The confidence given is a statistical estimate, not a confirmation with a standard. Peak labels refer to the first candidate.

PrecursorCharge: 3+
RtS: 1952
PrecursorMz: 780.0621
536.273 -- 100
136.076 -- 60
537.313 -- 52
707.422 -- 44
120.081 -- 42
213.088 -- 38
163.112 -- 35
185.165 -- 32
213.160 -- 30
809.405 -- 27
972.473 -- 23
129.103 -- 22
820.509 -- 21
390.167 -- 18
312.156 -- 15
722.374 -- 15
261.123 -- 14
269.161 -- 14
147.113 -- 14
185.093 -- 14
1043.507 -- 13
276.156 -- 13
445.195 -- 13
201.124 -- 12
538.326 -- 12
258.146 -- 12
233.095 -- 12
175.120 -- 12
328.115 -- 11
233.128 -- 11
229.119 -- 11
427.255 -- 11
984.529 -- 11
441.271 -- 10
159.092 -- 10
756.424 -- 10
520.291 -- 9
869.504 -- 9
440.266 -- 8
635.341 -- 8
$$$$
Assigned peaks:
  147.11 y1 +K
  276.16 y2 +E
  536.27 y4 +PY
  635.34 y5 +V
  722.37 y6 +S
  809.41 y7 +S
  972.47 y8 +Y
  1043.51 y9 +A
  213.16 b2 +LV
  427.26 b4 +VD
  869.50 b8
  984.53 b9 +D
  129.10 y1-H2O
  258.15 y2-H2O
  185.17 a2
  185.09 int DP-CO
  201.12 int DL-CO
  213.09 int DP
  229.12 int DL
  233.13 int PY-CO
  261.12 int PY
  312.16 int PDV
  328.12 int DPD
  390.17 int PYE
  445.20 int DLTD
  136.08 immonium Y
Putative peptide: LVVDLTDIDPDVAYSSVPYEK
Confidence: 99%
Runners-up: none
PTMs: none | Theoretical neutral mass: 2337.1628 Da | Share of listed intensity explained: 66% | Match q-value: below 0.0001 | From protein: Leukotriene A-4 hydrolase (LTA4H, P09960) | Residues: 366-386 | Organism: Homo sapiens
Looks chimeric with: EMAGDNKLLGQFTLIGIPPAPR, charge 3, m/z 780.09; its peaks: y1 175.12, y4 440.27, y5 537.31, y7 707.42, y8 820.51

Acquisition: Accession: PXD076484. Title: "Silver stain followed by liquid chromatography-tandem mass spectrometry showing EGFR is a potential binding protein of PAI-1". Origin (species): Homo sapiens. The proteins had been digested by trypsin. Acquisition details: instrument Q Exactive Plus, fragmentation HCD.